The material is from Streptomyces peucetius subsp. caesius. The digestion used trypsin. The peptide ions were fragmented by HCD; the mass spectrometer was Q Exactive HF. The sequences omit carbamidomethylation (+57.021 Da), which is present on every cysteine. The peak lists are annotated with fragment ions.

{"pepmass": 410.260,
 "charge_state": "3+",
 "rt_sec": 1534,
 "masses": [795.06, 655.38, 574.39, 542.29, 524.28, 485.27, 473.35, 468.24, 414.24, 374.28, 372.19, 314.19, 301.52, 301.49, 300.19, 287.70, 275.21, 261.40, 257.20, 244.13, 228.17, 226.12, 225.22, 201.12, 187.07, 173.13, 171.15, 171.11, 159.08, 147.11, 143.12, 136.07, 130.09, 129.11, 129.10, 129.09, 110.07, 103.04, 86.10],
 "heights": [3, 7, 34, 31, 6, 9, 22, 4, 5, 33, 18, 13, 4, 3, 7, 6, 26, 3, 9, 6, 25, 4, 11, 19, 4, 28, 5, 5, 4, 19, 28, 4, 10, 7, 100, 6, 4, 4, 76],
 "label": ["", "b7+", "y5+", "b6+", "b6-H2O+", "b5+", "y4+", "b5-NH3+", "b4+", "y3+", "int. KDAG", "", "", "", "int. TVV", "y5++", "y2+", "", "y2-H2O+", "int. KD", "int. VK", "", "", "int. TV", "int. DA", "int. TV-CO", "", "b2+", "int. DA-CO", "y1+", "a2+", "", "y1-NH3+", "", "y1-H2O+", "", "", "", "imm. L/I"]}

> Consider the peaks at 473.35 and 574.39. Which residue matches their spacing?
The gap amounts to 101.04; the matching residue is threonine (T) at residue mass 101.05.

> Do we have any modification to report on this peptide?
None.

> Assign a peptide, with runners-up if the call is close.
  GLKDAGITVVKK (firm, 99%)

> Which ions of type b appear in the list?
b2, b4, b5, b6 and b7.

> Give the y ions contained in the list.
y1, y2, y3, y4 and y5.

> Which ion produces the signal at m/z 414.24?
Peak at m/z 414.24, assigned b4+: the first 4 residues (GLKD), charge 1+.

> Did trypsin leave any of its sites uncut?
2 missed: after K3 and K11.